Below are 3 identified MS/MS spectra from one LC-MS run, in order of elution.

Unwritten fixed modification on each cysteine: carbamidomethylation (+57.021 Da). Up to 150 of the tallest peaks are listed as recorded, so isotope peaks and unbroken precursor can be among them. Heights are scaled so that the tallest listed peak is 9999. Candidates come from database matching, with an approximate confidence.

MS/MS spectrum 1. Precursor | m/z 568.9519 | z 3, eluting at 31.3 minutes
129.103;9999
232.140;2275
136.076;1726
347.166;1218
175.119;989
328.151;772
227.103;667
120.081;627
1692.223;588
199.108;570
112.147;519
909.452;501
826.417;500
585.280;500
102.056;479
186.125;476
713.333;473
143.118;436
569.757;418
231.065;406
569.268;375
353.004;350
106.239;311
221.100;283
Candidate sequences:
1. YKPETLM[Oxidation]IGATHN[Deamidated]GR, probability 90%
Chemical formula: C73H117N21O24S | Precursor mass error: +2.2 ppm | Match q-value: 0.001 | Stretches of unproven order: Y1-M7, G9-A10, T11-H12
Explained peaks: y1 = 175.119 | y2 = 232.140 | y3 = 347.166 | y5 = 585.280 | y7 = 713.333 | y8 = 826.417 | y9-64 = 909.452 | int PET = 328.151 | imm(E) = 102.056 | imm(Y) = 136.076

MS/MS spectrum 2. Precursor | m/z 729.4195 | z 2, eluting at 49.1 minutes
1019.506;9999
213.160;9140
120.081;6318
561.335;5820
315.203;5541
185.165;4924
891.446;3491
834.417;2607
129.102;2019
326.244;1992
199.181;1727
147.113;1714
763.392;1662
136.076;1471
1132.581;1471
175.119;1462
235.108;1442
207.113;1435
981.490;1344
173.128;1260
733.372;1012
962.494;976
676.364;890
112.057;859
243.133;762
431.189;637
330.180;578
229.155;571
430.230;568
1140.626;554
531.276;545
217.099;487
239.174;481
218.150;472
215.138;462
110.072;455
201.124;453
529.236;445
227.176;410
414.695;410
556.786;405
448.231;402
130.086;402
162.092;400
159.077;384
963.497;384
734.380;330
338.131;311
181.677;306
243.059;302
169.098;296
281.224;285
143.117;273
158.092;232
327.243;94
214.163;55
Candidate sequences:
1. IVLLGAGASN[Deamidated]TTIAR, probability 99%
Chemical formula: C63H112N18O21 | Precursor mass error: -0.3 ppm | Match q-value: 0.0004 | Stretches of unproven order: I1-V2, T11-A14
Explained peaks: y1 = 175.119 | y5 = 561.335 | y6 = 676.364 | y7 = 763.392 | y8 = 834.417 | y9 = 891.446 | y10 = 962.494 | y11 = 1019.506 | y12 = 1132.581 | b2 = 213.160 | b3 = 326.244 | y1-17 = 158.092 | a2 = 185.165 | int AS = 159.077 | int LL-28 = 199.181 | int TI = 215.138 | int LL = 227.176 | b2 M+1 = 214.163 | y10 M+1 = 963.497

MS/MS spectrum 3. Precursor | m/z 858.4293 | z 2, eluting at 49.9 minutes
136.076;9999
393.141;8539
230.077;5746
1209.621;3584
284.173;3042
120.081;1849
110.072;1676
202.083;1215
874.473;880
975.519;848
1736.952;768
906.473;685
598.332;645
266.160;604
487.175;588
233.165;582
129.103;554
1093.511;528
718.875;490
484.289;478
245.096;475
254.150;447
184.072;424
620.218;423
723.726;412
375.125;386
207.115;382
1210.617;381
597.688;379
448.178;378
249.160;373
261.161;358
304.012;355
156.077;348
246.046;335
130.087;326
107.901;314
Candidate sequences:
1. NDYISFTLYNTVHK isolated at M+1, probability 99%
Chemical formula: C79H115N19O24 | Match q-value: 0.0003 | Stretches of unproven order: N1-D2, S5-F6, L8-Y9, T11-V12, H13-K14
Explained peaks: y2 = 284.173 | y4 = 484.289 | y5 = 598.332 | y7 = 874.473 | y8 = 975.519 | y10 = 1209.621 | b2 = 230.077 | b3 = 393.141 | y1-18 = 129.103 | y1-17 = 130.087 | y2-18 = 266.160 | b3-18 = 375.125 | a2 = 202.083 | imm(H) = 110.072 | imm(F) = 120.081 | imm(Y) = 136.076 | y10 M+1 = 1210.617

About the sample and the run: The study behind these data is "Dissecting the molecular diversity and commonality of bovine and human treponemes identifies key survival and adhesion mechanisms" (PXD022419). Conditions of this sample: organism: Treponema pedis; material: cell pellet. Protease used: trypsin. Which instrument? Q Exactive.